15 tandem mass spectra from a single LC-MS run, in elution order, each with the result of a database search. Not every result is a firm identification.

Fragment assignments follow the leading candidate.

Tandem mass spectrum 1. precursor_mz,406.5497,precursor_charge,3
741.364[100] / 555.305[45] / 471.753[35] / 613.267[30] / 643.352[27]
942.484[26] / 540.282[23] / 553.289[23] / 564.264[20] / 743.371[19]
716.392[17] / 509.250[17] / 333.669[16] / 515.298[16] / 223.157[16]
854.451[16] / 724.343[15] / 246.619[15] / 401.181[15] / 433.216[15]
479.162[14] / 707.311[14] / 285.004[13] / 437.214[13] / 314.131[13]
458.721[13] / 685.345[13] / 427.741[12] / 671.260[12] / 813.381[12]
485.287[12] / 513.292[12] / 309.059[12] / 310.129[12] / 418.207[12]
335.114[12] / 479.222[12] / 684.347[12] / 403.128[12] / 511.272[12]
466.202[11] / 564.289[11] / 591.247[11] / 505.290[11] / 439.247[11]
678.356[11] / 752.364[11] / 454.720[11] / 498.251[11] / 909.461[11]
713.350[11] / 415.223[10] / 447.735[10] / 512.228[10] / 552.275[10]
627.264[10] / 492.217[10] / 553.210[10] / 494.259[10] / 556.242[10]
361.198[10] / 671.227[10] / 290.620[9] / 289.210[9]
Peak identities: 741.364 (y_6); 555.305 (y_4); 333.669 (y_5-H2O++); 854.451 (y_7); 724.343 (y_6-NH3); 437.214 (int LGEH); 684.347 (y_5)
Interpretation: YLSLGEHDRK [75%] or something unlisted [25%]

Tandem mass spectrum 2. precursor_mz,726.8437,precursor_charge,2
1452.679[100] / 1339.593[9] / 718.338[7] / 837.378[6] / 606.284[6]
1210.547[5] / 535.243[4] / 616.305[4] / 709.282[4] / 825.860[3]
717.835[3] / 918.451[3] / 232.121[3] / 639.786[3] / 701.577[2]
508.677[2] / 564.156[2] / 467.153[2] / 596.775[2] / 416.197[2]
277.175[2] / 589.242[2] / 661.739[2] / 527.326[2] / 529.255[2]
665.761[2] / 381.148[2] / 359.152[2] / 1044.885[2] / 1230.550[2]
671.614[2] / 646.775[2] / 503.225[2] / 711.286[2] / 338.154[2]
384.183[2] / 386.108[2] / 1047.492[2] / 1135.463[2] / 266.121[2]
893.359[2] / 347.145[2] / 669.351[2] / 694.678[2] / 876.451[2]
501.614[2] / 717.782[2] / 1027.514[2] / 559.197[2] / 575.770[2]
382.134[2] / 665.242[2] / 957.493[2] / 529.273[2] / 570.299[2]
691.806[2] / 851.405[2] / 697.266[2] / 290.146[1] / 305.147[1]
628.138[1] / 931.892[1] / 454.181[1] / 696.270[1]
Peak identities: nothing assigned
Interpretation: unassigned

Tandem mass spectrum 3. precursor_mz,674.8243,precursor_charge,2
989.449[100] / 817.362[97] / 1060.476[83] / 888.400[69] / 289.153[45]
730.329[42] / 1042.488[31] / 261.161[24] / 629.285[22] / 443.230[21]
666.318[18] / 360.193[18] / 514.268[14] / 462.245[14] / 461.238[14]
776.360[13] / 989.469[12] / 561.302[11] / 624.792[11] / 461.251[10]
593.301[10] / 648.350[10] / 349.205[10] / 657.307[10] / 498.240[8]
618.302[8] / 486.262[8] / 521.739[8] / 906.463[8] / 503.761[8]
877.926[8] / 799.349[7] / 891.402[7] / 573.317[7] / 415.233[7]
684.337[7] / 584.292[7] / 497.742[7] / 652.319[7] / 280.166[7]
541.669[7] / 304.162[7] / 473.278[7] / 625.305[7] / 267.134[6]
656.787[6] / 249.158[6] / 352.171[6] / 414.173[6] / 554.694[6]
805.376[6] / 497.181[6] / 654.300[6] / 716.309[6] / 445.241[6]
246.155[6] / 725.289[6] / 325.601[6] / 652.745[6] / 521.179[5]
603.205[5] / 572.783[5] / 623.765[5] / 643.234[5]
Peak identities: nothing assigned
Interpretation: none found

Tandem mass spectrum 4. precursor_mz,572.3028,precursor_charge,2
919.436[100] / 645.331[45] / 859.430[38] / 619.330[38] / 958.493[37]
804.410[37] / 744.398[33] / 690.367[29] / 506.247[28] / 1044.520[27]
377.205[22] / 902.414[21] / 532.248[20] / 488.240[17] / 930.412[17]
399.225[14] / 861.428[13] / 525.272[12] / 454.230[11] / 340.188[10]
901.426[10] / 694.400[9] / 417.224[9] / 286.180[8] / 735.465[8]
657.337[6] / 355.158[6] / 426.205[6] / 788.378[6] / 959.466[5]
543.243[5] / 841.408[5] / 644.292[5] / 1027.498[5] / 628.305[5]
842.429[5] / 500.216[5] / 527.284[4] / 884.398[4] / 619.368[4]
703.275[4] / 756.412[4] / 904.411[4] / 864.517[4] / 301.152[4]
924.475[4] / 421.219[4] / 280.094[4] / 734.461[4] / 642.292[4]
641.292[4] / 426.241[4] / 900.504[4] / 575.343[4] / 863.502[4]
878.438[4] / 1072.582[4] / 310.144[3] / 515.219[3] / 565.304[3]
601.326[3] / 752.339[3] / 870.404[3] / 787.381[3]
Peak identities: nothing assigned
Interpretation: no peptide assigned

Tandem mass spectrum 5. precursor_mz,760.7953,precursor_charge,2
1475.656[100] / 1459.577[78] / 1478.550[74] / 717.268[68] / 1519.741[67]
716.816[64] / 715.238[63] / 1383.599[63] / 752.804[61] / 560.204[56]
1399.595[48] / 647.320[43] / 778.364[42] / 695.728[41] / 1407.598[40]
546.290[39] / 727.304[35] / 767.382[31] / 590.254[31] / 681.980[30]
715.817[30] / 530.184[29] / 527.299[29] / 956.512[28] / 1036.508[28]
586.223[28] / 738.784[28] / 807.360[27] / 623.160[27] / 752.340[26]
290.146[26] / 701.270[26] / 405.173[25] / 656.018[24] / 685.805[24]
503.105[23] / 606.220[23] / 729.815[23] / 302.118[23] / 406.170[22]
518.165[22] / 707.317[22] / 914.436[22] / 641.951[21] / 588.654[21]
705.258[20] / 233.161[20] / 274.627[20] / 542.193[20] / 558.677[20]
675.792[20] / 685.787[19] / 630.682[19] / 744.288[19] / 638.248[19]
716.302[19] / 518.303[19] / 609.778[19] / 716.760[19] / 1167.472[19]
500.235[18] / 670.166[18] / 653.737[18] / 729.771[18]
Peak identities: nothing assigned
Interpretation: unknown

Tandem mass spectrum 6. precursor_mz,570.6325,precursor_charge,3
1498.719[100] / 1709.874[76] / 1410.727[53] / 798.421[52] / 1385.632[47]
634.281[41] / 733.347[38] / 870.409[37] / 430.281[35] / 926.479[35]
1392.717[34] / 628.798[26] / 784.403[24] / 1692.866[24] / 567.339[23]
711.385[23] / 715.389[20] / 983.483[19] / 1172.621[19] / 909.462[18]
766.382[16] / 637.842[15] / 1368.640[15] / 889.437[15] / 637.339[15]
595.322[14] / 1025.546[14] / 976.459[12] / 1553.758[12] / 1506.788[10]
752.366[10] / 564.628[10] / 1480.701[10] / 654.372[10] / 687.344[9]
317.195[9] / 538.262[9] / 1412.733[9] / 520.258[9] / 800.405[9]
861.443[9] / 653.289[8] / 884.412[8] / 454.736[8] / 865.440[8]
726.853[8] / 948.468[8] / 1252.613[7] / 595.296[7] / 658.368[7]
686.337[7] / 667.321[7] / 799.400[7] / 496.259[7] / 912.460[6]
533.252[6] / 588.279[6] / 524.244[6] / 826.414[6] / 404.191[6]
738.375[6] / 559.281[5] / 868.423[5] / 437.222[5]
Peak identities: nothing assigned
Interpretation: unidentified

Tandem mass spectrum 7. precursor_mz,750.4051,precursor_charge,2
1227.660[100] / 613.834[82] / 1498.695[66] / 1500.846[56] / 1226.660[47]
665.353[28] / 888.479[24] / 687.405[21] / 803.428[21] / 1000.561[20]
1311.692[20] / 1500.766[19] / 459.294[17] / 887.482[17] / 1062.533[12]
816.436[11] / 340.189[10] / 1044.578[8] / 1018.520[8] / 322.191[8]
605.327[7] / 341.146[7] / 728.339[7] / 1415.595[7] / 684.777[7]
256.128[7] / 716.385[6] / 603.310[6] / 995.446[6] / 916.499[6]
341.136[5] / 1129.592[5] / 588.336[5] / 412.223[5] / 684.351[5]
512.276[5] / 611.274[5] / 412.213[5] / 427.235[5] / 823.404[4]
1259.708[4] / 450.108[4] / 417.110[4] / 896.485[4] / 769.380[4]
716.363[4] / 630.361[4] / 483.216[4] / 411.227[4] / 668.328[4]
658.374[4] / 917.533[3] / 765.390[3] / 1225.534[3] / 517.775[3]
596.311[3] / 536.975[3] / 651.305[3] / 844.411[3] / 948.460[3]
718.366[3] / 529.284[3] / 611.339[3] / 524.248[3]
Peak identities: nothing assigned
Interpretation: no peptide assigned

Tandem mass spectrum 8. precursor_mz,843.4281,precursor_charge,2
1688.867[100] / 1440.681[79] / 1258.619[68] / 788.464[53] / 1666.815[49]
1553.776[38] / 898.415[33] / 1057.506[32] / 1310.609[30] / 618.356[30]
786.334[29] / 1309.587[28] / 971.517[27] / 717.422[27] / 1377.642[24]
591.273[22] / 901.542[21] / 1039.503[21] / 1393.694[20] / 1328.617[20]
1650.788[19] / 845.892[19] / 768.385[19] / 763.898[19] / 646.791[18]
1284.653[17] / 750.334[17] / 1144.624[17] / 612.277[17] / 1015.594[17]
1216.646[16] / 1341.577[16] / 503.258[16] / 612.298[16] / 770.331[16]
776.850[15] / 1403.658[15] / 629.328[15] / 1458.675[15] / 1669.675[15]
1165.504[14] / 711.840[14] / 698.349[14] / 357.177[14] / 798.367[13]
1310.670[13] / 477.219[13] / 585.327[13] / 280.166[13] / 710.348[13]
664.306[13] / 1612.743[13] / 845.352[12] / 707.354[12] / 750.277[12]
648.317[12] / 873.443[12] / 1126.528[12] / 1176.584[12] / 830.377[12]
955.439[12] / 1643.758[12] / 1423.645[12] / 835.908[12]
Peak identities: nothing assigned
Interpretation: not identified

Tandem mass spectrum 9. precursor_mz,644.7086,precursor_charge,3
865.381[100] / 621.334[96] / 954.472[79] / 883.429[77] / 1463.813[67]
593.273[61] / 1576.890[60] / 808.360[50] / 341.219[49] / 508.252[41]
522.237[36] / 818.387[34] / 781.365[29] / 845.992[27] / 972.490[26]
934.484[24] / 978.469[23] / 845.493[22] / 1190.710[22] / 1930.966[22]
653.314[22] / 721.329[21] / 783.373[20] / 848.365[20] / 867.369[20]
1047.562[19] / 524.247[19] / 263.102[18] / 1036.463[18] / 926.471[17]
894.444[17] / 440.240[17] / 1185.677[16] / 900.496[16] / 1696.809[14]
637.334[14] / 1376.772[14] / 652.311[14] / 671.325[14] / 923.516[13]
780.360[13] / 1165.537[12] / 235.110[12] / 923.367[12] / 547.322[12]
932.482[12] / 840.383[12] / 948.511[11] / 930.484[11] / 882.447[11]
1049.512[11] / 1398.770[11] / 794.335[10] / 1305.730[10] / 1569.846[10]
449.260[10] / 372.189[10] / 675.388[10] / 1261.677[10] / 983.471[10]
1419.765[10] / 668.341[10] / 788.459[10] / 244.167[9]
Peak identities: 1463.813 (y_14); 1576.890 (y_15); 845.992 (y_16++ isotope); 845.493 (y_16++); 1190.710 (y_11); 440.240 (b_8++); 1376.772 (y_13); 1305.730 (y_12)
Interpretation: EILLSADHIIIATGGRPR [80%] or something unlisted [20%]

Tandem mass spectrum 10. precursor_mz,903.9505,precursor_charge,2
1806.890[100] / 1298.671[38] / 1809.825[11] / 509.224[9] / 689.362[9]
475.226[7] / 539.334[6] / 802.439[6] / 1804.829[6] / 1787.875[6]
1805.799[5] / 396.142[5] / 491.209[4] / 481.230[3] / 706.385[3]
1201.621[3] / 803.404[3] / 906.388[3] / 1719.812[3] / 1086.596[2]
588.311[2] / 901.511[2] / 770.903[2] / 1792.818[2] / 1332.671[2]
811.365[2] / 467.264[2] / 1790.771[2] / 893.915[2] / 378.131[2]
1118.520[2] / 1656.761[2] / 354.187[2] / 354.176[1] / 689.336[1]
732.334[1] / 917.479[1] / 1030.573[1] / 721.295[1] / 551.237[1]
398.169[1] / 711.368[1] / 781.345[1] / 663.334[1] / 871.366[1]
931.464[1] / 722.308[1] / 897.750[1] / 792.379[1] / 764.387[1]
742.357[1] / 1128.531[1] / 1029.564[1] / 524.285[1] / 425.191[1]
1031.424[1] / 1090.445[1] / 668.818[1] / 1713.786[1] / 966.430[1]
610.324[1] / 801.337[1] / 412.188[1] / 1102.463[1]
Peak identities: nothing assigned
Interpretation: unassigned

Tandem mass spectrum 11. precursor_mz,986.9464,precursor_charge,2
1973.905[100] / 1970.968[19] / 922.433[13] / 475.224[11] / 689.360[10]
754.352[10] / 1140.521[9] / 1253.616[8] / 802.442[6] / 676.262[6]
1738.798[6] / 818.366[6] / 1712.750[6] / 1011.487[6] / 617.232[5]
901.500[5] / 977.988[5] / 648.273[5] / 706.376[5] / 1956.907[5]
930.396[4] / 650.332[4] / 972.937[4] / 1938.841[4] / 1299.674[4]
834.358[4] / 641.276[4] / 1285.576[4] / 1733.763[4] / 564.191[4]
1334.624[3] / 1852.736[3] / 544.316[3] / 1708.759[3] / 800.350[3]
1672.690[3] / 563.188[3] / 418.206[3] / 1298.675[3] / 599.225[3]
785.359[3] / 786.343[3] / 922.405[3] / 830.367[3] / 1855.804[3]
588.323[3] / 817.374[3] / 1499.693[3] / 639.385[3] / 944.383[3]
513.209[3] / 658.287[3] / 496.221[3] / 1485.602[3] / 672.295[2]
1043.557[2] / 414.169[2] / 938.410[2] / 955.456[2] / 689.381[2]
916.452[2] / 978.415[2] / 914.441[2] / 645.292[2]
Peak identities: nothing assigned
Interpretation: none found

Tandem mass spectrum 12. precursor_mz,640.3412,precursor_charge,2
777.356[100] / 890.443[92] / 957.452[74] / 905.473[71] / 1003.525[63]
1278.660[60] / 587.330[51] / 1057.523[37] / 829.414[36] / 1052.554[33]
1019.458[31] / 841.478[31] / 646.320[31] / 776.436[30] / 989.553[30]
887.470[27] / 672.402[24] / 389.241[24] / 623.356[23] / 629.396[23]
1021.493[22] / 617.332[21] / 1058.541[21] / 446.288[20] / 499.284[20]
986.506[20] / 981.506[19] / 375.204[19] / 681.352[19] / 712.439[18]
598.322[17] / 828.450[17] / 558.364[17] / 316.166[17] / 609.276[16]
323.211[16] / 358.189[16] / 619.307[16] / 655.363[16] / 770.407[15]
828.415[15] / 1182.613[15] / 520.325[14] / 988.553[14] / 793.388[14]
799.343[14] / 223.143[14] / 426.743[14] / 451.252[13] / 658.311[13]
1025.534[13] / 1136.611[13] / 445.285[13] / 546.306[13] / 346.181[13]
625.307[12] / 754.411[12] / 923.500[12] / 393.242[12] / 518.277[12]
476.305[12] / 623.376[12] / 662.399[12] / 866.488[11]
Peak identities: 905.473 (y_8); 1052.554 (y_9); 841.478 (y_8-CH4SO); 776.436 (y_7); 887.470 (y_8-H2O); 629.396 (y_6); 375.204 (b_3); 712.439 (y_7-CH4SO); 558.364 (y_5); 988.553 (y_9-CH4SO); 445.285 (y_4)
Interpretation: NLFEM(ox)AINLAK [90%]
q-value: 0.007; Taxon: Homo sapiens

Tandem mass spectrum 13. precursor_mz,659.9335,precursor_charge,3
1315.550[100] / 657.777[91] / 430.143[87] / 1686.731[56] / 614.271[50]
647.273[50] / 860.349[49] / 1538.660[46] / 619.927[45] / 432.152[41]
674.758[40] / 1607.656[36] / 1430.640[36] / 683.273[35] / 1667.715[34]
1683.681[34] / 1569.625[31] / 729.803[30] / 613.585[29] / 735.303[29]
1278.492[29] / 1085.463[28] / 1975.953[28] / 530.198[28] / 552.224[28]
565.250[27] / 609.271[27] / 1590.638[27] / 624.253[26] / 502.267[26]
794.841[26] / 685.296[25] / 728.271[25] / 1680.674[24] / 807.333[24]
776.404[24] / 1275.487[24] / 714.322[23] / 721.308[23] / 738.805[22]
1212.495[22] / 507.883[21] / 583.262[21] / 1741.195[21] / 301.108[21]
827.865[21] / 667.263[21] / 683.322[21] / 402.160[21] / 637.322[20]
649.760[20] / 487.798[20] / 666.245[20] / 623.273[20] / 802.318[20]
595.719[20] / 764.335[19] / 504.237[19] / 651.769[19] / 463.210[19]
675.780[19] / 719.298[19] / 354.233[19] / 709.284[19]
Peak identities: nothing assigned
Interpretation: unidentified

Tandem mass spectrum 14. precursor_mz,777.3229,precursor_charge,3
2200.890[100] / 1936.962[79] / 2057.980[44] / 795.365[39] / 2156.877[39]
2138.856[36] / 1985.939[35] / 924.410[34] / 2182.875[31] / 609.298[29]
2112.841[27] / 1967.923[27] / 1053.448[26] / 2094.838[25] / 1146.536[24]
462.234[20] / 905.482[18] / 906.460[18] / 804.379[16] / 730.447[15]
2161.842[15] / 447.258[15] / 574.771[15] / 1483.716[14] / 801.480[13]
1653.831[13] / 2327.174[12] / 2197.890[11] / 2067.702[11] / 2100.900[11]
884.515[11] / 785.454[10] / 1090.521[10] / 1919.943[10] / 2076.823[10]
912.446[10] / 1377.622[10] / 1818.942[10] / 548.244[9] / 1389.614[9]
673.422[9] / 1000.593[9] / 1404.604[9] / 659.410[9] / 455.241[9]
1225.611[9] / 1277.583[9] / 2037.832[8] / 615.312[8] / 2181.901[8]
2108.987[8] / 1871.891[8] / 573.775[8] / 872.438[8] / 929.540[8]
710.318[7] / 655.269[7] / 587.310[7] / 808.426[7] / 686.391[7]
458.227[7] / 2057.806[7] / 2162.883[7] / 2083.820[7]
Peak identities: nothing assigned
Interpretation: none found

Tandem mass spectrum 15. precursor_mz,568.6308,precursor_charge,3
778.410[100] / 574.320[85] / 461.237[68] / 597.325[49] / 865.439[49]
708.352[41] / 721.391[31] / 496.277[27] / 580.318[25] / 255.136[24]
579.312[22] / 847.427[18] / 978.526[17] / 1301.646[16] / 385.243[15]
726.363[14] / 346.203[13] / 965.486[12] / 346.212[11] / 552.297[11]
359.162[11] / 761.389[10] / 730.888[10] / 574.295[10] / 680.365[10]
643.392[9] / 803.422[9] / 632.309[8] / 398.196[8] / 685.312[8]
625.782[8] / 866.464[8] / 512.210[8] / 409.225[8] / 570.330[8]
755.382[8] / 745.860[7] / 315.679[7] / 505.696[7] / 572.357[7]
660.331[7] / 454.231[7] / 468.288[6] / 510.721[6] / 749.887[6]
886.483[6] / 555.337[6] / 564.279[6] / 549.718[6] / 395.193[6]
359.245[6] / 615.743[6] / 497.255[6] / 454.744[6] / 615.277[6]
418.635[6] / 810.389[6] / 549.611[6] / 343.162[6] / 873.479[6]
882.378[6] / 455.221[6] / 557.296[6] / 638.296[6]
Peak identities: nothing assigned
Interpretation: none found

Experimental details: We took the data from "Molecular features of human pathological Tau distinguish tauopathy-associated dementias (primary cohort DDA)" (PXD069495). Taxonomy: Homo sapiens. Recorded for this sample: material: cerebral cortex; clinical group: chronic traumatic encephalopathy; extract: sarkosyl-insoluble fraction. Cleavage enzyme: trypsin. Data acquired on timsTOF Pro.